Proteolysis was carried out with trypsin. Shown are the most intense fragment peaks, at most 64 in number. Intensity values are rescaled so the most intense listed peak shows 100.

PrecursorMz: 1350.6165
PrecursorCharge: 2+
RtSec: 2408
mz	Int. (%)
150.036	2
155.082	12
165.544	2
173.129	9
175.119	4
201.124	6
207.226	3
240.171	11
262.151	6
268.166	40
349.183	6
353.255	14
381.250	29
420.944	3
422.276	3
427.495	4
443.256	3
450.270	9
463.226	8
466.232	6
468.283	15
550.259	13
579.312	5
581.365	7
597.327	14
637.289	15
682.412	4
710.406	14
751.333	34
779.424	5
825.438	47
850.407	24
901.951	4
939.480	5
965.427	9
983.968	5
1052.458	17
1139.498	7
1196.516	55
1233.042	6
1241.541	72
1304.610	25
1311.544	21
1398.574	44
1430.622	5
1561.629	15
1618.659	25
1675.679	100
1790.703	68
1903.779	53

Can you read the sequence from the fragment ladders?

The precursor ion at m/z 1350.6165 carries charge 2+, so its neutral mass is 2699.218 Da.

In the y series, reading runs from the C-terminus and begins at water plus a proton (19.018):
y1 175.119: +156.101 = R
y2 262.151: +87.032 = S
y3 349.183: +87.032 = S
y4 463.226: +114.043 = N
y5 550.259: +87.033 = S
y6 637.289: +87.030 = S
y7 751.333: +114.044 = N
y8 850.407: +99.074 = V
y9 965.427: +115.020 = D
y10 1052.458: +87.031 = S
y11 1139.498: +87.040 = S
y12 1196.516: +57.018 = G
y13 1311.544: +115.028 = D
y14 1398.574: +87.030 = S
y15 1561.629: +163.055 = Y
y16 1618.659: +57.030 = G
y17 1675.679: +57.020 = G
y18 1790.703: +115.024 = D
y19 1903.779: +113.076 = L/I
Gap from the last y ion to MH+: 796.45 = residues not identified by this step

b series (read from the N-terminus; start 1.007, a proton):
b2 201.124: +200.117 = possibly L/I + S, or T + V (order not shown)
b? 468.283: +267.159 = residues not identified by this step
b? 581.365: +113.082 = L/I

Joining the ladders at b 581.365 and y 1903.779: 216.09 = possibly C + L/I, or D + T, or E + S (order not shown)

That gives [200.117 Da][267.159 Da]L[216.09 Da]LDGGYSDGSSDVNSSNSSR; these steps do not settle the rest. L = Leu or Ile.

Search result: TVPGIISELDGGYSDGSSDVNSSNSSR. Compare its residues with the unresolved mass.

200.117 = TV (calculated 200.116)
267.159 = PGI (calculated 267.158)
216.09 = SE (calculated 216.075)
The peptide's calculated mass is 2699.216 Da.

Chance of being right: 99%
Marked peaks: 155.082 int(PG) | 173.129 a2 | 175.119 y1 | 201.124 b2 | 262.151 y2 | 268.166 int(PGI) | 349.183 y3 | 381.250 int(PGII) | 450.270 b5-H2O | 463.226 y4 | 468.283 b5 | 550.259 y5 | 581.365 b6 | 597.327 int(PGIISE) | 637.289 y6 | 751.333 y7 | 779.424 b8-H2O | 850.407 y8 | 965.427 y9 | 1052.458 y10 | 1139.498 y11 | 1196.516 y12 | 1241.541 y25-H2O++ | 1311.544 y13 | 1398.574 y14 | 1561.629 y15 | 1618.659 y16 | 1675.679 y17 | 1790.703 y18 | 1903.779 y19